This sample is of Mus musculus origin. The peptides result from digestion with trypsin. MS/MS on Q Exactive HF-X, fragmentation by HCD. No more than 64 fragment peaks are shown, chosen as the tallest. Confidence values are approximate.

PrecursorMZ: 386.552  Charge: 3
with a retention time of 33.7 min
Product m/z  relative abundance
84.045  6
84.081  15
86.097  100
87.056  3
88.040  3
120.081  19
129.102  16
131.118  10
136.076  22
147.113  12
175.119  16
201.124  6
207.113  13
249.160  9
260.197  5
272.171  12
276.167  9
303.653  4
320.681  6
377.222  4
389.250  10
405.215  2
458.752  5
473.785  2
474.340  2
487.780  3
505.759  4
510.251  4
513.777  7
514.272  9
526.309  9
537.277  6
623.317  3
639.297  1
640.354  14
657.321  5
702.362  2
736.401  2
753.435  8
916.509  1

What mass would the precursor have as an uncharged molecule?
The value is 1156.634 Da, the product of (m/z − 1.00728) and 3.

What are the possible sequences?
IQYLNHITR
Conf.: 0.99
Next best: none close

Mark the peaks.
84.045 (Imm-Q-NH3), 86.097 (Imm-L/I), 87.056 (Imm-N), 136.076 (Imm-Y), 175.119 (y1), 276.167 (y2), 320.681 (y5^2), 377.222 (y6^2), 389.250 (y3), 405.215 (b3), 458.752 (y7^2), 513.777 (y8-H2O^2), 514.272 (y8-NH3^2), 526.309 (y4), 640.354 (y5), 736.401 (y6-NH3), 753.435 (y6), 916.509 (y7)

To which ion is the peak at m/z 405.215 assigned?
Identity of m/z 405.215: b3 - the first 3 residues (IQY), charge 1+.

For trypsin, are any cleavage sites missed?
None.

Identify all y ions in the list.
y1, y2, y3, y4, y5, y6 and y7.